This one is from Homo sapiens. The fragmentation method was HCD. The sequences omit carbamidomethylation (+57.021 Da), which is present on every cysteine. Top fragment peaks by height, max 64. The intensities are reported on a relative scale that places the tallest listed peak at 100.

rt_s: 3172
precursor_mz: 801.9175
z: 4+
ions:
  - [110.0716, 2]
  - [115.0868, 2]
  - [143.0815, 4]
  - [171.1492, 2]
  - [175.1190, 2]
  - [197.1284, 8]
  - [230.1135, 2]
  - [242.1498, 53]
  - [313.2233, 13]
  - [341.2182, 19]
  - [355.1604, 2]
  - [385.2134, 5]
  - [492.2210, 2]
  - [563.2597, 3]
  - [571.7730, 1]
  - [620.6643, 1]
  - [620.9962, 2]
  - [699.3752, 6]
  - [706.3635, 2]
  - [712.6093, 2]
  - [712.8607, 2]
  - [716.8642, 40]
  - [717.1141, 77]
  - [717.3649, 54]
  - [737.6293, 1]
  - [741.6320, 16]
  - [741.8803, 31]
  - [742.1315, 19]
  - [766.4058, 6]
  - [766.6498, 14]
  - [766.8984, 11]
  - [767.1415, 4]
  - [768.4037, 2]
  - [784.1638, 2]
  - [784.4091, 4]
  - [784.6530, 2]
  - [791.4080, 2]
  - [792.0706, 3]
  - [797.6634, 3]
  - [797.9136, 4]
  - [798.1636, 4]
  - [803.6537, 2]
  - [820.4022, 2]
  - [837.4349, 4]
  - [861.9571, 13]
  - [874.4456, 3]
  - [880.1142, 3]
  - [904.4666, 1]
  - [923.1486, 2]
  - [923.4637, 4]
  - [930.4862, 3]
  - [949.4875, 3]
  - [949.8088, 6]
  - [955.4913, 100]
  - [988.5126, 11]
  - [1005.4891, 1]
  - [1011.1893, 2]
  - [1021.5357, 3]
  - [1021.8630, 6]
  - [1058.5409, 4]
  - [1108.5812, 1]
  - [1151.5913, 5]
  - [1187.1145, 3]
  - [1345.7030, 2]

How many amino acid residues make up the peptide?
29 residues.

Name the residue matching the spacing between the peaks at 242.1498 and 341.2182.
The separation is 99.0684, consistent with valine (V) at residue mass 99.0684.

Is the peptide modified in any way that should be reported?
None.

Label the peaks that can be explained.
110.0716 (imm H) | 115.0868 (a2+) | 143.0815 (b2+) | 175.1190 (y1+) | 197.1284 (int(VP)) | 242.1498 (b3+) | 313.2233 (a4+) | 341.2182 (b4+) | 355.1604 (int(PEQ)) | 385.2134 (y6++) | 492.2210 (int(PEQH)) | 563.2597 (int(PEQHA)) | 620.6643 (y15+++) | 620.9962 (y15+++ M+1) | 699.3752 (y11++) | 741.6320 (y26++++) | 741.8803 (b15++) | 797.6634 (parent-NH3++++) | 797.9136 (parent-NH3++++ M+1) | 798.1636 (parent-NH3++++ M+2) | 837.4349 (y22+++) | 861.9571 (y14++) | 880.1142 (y23+++) | 904.4666 (b18++) | 923.1486 (y24+++) | 930.4862 (y15++) | 955.4913 (y25+++) | 988.5126 (y26+++) | 1021.5357 (y27+++) | 1021.8630 (y27+++ M+1) | 1058.5409 (y18++) | 1151.5913 (y20++) | 1187.1145 (y21++) | 1345.7030 (b14+)

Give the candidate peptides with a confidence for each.
AAVVPEQHASVAGQHPLDWLLTDRGPFHR
Chance of being right: 0.99